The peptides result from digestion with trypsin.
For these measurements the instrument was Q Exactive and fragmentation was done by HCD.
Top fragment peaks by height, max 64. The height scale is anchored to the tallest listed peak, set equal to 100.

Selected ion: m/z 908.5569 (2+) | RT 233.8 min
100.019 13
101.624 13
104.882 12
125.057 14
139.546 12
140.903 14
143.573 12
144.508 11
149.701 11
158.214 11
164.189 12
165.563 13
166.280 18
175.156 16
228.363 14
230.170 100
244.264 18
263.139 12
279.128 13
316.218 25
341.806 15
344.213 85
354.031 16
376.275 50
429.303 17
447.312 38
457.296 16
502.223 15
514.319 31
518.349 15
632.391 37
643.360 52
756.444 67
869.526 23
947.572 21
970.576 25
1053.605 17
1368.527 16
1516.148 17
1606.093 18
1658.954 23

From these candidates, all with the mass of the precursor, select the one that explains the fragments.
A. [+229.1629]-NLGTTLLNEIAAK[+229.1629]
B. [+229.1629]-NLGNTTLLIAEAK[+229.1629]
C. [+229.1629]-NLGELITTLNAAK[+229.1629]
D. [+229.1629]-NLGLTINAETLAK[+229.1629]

Answer: C
For the b and y ions, the match counts are 6 for A, 5 for B, 12 for C and 5 for D.

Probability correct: 99%
What each peak is: [(230.170, "intact tag"), (344.213, "b1+"), (756.444, "b5+"), (643.360, "b4+"), (376.275, "y1+"), (447.312, "y2+"), (632.391, "y4+"), (514.319, "b3+"), (316.218, "a1+"), (970.576, "b7+"), (869.526, "b6+"), (947.572, "y7+"), (429.303, "a2+"), (1053.605, "b8-H2O+"), (457.296, "b2+"), (518.349, "y3+")]